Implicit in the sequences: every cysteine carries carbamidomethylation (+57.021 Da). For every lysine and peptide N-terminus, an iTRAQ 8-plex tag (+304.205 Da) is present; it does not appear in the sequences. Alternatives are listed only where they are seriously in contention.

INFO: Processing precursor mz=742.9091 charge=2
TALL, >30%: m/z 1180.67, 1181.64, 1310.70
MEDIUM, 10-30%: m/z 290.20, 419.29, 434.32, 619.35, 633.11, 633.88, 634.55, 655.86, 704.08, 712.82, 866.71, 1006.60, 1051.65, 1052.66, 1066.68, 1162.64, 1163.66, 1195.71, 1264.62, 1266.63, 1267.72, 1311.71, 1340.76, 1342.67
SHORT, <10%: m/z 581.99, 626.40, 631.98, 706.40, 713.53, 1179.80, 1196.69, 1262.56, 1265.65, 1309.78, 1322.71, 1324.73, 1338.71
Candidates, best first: {"EKAEEDR": 0.95}
Formula: C48[13C]14H105N17[15N]2O22; Precursor error: -3.7 ppm; Bond coverage: 5 of 6; Precursor neutral mass: 1483.804 Da
Peak assignments: 1310.70 b6; 1311.71 b6 iso1; 1195.71 b5; 1051.65 y6; 619.35 y5; 434.32 b1; 290.20 y2; 655.86 b6²⁺; 1066.68 b4; 866.71 b2; 419.29 y3; 1052.66 y6 iso1; 1196.69 b5 iso1

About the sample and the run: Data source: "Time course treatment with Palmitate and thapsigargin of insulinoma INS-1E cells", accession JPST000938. This one is from Rattus rattus. The sample: material: INS-1E insulinoma cells; strain: INS-1E. The digestion used trypsin. Run on LTQ Orbitrap Velos, fragmented with CID. Fragment masses are of low resolution, good to about 0.5 m/z.